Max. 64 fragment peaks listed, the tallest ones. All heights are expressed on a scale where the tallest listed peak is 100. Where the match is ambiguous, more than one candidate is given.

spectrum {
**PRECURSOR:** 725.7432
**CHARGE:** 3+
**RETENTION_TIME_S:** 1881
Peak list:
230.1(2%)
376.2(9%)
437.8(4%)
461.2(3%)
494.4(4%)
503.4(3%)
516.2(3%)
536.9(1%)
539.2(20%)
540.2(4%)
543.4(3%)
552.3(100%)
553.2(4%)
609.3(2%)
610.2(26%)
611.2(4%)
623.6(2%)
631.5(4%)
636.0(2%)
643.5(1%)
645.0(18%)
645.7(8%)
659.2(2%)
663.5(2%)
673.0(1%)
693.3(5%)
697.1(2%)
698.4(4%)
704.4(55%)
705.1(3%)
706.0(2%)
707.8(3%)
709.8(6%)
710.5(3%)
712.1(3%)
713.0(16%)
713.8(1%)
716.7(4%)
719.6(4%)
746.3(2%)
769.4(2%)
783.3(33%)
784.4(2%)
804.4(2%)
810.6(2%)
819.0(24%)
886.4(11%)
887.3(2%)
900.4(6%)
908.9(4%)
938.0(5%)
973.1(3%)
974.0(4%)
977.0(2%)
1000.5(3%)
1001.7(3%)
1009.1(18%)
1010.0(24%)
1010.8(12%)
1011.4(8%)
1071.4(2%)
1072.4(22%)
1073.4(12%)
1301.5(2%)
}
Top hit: [+229.1629]-ASK[+229.1629]ENDWYLAYK[+229.1629], probability 99%
Modified residues: a TMT 6/10/11-plex tag on the N-terminus, a TMT 6/10/11-plex tag on K3 and a TMT 6/10/11-plex tag on K12
Molecular formula: C93[13C]12H158N19[15N]3O27
Theoretical neutral mass: 2174.1980 Da
Intensity explained: 55%
Cleavages seen: 7 of 11
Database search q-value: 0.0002
Protein match: DNA mismatch repair protein Msh2 (MSH2, P43246)
Residues: 111-122
Species: Homo sapiens
Measured neutral mass: 2174.208 Da
Residues whose order the peaks leave open: S2-E4, N5-D6, Y8-L9
Assignments: y1 376.2, b4^2+ 437.8, y2 539.2, y2 isotope 540.2, b6^2+ 552.3, y3 610.2, y3 isotope 611.2, b7^2+ 645.0, p-18^3+ 719.6, b9^2+ 783.3, b10^2+ 819.0, y5 886.4, y5 isotope 887.3, b11^2+ 900.4, y11^2+ 938.0, y6 1072.4, y6 isotope 1073.4, y8 1301.5

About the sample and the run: Sample source (organism): Homo sapiens. Conditions of this sample: material: cultured cells (cell lysate); medium: RPMI with 10% FBS. Proteolysis was carried out with trypsin. Fragmentation by CID; spectra measured on Orbitrap Fusion Lumos. The fragment scans are low resolution (about ±0.5 m/z).